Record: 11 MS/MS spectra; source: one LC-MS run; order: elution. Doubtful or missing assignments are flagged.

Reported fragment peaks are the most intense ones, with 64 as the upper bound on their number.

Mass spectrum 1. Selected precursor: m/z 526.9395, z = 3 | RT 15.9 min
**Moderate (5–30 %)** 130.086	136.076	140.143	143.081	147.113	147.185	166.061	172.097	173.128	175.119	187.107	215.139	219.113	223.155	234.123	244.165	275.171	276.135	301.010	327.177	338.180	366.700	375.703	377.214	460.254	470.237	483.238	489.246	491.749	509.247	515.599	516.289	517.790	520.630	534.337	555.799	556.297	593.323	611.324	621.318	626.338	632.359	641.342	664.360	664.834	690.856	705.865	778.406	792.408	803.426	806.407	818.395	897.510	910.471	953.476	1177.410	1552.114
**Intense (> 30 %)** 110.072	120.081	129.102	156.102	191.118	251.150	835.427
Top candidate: LHSMK(lac)EGIHAQQK
Reliability: strong
Ion assignments: 147.11 is y1 | 275.17 is y2 | 611.32 is y5 | 910.47 is y8 | 555.80 is y9++ | 621.32 is y10++ | 664.83 is y11++ | 489.25 is y12+++ | 251.15 is b2 | 338.18 is b3 | 129.10 is y1-H2O | 130.09 is y1-NH3 | 223.16 is a2 | 110.07 is immonium H | 556.30 is y9++ isotope

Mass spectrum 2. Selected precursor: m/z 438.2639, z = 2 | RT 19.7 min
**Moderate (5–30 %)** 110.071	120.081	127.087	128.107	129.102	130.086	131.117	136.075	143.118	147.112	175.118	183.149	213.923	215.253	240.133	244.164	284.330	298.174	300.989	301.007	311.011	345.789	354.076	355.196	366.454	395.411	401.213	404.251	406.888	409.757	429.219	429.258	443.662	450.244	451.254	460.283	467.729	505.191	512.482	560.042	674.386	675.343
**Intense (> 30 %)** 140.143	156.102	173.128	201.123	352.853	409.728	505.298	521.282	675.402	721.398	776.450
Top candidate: VTGLTK(lac)GK
Reliability: moderate
Ion assignments: 147.11 is y1 | 404.25 is y3 | 505.30 is y4 | 675.40 is y6 | 776.45 is y7 | 201.12 is b2 | 129.10 is y1-H2O | 130.09 is y1-NH3 | 240.13 is b3-H2O | 173.13 is a2 | 429.26 is parent-H2O++

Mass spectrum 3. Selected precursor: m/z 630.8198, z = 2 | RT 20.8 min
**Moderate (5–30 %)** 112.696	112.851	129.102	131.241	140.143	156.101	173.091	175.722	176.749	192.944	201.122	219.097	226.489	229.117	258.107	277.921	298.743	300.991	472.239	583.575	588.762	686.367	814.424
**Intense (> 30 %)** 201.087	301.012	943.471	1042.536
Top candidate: KVK(lac)EEQEVEA
Reliability: very weak
Ion assignments: 219.10 is y2 | 686.37 is b5 | 814.42 is b6 | 943.47 is b7 | 472.24 is b7++ | 1042.54 is b8 | 201.09 is y2-H2O | 201.12 is int(EV-CO) | 229.12 is int(EV) | 258.11 is int(EQ)

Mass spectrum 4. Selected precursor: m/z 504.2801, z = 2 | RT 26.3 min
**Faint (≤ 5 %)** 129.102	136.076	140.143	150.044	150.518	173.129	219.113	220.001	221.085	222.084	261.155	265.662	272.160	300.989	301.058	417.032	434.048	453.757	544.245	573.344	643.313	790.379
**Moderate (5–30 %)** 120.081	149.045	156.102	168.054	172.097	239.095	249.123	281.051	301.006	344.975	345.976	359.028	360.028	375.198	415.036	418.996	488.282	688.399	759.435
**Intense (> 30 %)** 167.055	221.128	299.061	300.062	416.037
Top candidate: TFAK(lac)LNNK
Reliability: moderate
Ion assignments: 261.16 is y2 | 375.20 is y3 | 488.28 is y4 | 688.40 is y5 | 759.44 is y6 | 453.76 is y7++ | 249.12 is b2 | 129.10 is y1-H2O | 221.13 is a2 | 120.08 is immonium F

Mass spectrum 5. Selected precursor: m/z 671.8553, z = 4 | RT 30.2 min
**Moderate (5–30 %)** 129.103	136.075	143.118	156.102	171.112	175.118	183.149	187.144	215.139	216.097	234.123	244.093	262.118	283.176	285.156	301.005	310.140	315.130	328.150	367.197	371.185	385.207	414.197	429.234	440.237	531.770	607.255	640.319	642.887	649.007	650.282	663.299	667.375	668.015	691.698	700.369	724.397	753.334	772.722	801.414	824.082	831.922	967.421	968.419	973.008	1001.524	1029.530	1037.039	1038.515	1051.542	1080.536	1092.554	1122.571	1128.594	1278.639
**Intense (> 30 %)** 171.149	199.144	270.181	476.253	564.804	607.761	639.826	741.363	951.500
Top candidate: VVAVNEAGPGKPSK(lac)PTEPITAEHQR
Reliability: moderate
Ion assignments: 175.12 is y1 | 440.24 is y3 | 640.32 is y5 | 741.36 is y6 | 371.19 is y6++ | 951.50 is y8 | 476.25 is y8++ | 1080.54 is y9 | 1278.64 is y11 | 639.83 is y11++ | 831.92 is y14++ | 973.01 is y17++ | 649.01 is y17+++ | 1001.52 is y18++ | 668.02 is y18+++ | 1037.04 is y19++ | 691.70 is y19+++ | 772.72 is y21+++ | 199.14 is b2 | 270.18 is b3 | 531.77 is y9-H2O++ | 1092.55 is y20-H2O++ | 171.15 is a2 | 143.12 is int(VA-CO) | 171.11 is int(VA) | 187.14 is int(IT-CO) | 215.14 is int(IT) | 216.10 is int(NE-CO) | 244.09 is int(NE) | 283.18 is int(PGK) | 285.16 is int(AVN) | 310.14 is int(PTE-H2O) | 315.13 is int(NEA) | 328.15 is int(PTE) | 367.20 is int(PSK(lac)-H2O) | 385.21 is int(PSK(lac)) | 414.20 is int(AVNE) | 667.38 is int(PGKPSK(lac))

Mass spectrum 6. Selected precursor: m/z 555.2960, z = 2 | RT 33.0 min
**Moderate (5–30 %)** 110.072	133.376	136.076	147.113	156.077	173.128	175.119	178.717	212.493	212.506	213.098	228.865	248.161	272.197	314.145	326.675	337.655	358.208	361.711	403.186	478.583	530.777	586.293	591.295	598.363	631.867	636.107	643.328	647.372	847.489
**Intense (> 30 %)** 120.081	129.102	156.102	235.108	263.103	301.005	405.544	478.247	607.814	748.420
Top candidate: DFVTK(lac)AQTK
Reliability: strong
Ion assignments: 147.11 is y1 | 248.16 is y2 | 647.37 is y5 | 748.42 is y6 | 847.49 is y7 | 263.10 is b2 | 129.10 is y1-H2O | 358.21 is y3-H2O | 235.11 is a2 | 120.08 is immonium F

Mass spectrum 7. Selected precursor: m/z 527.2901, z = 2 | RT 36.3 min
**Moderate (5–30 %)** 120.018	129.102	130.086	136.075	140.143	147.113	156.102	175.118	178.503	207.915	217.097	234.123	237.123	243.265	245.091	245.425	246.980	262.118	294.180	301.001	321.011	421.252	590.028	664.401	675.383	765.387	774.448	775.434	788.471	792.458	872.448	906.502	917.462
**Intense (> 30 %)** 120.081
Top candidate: FNQGK(lac)IFK
Reliability: strong
Ion assignments: 147.11 is y1 | 294.18 is y2 | 664.40 is y5 | 792.46 is y6 | 906.50 is y7 | 262.12 is b2 | 129.10 is y1-H2O | 130.09 is y1-NH3 | 775.43 is y6-NH3 | 245.09 is b2-NH3 | 234.12 is a2 | 120.08 is immonium F

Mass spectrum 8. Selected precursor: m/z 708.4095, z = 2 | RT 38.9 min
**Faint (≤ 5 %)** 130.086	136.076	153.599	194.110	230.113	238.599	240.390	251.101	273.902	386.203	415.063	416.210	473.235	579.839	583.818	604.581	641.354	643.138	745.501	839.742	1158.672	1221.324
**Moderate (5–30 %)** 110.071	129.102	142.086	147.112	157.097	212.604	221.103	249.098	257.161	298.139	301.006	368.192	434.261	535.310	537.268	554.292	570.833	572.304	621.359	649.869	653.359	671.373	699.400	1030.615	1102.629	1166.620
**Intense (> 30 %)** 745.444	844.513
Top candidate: VGTQK(cm)VPLTSSLK
Reliability: moderate
Ion assignments: 147.11 is y1 | 434.26 is y4 | 535.31 is y5 | 745.44 is y7 | 844.51 is y8 | 1030.62 is y9 | 1158.67 is y10 | 579.84 is y10++ | 157.10 is b2 | 386.20 is b4 | 572.30 is b5 | 671.37 is b6 | 130.09 is y1-NH3 | 570.83 is y10-H2O++ | 621.36 is y11-H2O++ | 649.87 is y12-H2O++ | 368.19 is b4-H2O | 554.29 is b5-H2O | 653.36 is b6-H2O | 129.10 is a2 | 699.40 is parent-H2O++ | 230.11 is int(TQ) | 416.21 is int(TQK(cm)) | 473.24 is int(GTQK(cm))

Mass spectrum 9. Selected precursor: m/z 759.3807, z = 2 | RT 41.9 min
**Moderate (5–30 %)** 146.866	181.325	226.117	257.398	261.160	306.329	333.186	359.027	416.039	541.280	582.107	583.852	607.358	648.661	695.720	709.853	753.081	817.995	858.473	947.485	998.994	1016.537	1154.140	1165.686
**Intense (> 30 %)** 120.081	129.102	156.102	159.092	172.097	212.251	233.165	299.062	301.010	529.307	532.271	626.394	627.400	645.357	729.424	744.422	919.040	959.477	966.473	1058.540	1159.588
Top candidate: ATWTVDDK(lac)PVGTR
Reliability: strong
Ion assignments: 333.19 is y3 | 529.31 is y5 | 729.42 is y6 | 959.48 is y8 | 1058.54 is y9 | 1159.59 is y10 | 541.28 is b5-H2O | 159.09 is immonium W

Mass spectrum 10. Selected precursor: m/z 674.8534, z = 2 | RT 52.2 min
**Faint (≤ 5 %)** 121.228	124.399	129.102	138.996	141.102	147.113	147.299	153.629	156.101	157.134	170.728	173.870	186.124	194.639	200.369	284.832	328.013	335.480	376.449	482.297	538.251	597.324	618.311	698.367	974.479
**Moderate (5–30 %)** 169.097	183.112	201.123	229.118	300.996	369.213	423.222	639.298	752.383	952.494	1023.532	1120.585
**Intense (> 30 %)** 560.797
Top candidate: LDPAK(lac)ITDFEK
Reliability: strong
Ion assignments: 147.11 is y1 | 423.22 is y3 | 538.25 is y4 | 639.30 is y5 | 752.38 is y6 | 952.49 is y7 | 1023.53 is y8 | 1120.59 is y9 | 560.80 is y9++ | 618.31 is y10++ | 229.12 is b2 | 597.32 is b5 | 129.10 is y1-H2O | 201.12 is a2 | 141.10 is int(PA-CO) | 169.10 is int(PA) | 369.21 is int(PAK(lac)) | 482.30 is int(PAK(lac)I) | 698.37 is int(PAK(lac)ITD)

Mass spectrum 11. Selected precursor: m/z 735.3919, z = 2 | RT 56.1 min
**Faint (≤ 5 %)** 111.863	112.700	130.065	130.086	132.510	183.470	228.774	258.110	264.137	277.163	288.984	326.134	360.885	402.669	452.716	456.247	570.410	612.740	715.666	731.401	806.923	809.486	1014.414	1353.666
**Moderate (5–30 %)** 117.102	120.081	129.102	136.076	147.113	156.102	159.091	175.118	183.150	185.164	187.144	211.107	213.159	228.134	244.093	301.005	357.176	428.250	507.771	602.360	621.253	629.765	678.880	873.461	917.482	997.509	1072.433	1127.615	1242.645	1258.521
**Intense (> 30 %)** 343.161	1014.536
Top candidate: VQDLPWENLK(lac)R
Reliability: strong
Ion assignments: 175.12 is y1 | 602.36 is y4 | 731.40 is y5 | 917.48 is y6 | 1014.54 is y7 | 507.77 is y7++ | 1127.62 is y8 | 1242.65 is y9 | 228.13 is b2 | 343.16 is b3 | 456.25 is b4 | 997.51 is y7-NH3 | 1353.67 is y10-NH3 | 211.11 is b2-NH3 | 326.13 is b3-NH3 | 428.25 is a4 | 244.09 is int(QD) | 357.18 is int(QDL) | 159.09 is immonium W

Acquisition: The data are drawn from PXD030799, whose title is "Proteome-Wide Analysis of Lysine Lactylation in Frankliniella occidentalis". Sample species: Frankliniella sp. BIOUG14947-G11. Sample details: material: whole insect; extract: anti-lactyllysine immunoaffinity enrichment. Enzyme used for proteolysis: trypsin. Spectra were recorded on Q Exactive HF using HCD fragmentation.